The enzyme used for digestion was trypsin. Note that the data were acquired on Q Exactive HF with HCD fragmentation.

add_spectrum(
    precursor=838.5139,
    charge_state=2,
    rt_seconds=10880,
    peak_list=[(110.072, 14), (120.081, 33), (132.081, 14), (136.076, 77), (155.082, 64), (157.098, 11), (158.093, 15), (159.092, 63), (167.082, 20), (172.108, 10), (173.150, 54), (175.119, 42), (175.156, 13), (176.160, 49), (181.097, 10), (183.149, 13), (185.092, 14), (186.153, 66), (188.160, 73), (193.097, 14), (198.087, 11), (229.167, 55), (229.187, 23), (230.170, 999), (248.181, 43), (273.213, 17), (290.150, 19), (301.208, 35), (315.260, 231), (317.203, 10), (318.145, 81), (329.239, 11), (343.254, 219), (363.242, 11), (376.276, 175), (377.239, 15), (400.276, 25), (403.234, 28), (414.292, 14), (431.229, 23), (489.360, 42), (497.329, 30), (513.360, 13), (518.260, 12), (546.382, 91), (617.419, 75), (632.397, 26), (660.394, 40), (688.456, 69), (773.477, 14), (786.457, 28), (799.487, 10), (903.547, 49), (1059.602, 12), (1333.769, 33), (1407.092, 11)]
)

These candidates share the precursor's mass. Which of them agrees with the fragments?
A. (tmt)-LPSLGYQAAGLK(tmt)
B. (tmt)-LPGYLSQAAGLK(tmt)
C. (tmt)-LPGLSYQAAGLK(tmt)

B. Matched ions (b and y): 8 for A, 12 for B and 9 for C.

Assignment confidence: very strong
Fragment annotation:
m/z 136.076: immonium Y
m/z 230.170: whole tag
m/z 315.260: a1
m/z 318.145: int(PGY)
m/z 343.254: b1
m/z 376.276: y1
m/z 431.229: int(PGYL)
m/z 489.360: y2
m/z 497.329: b3
m/z 518.260: int(PGYLS)
m/z 546.382: y3
m/z 617.419: y4
m/z 632.397: a4
m/z 660.394: b4
m/z 688.456: y5
m/z 773.477: b5
m/z 799.487: y6-NH3
m/z 903.547: y7
m/z 1059.602: b8
m/z 1333.769: y11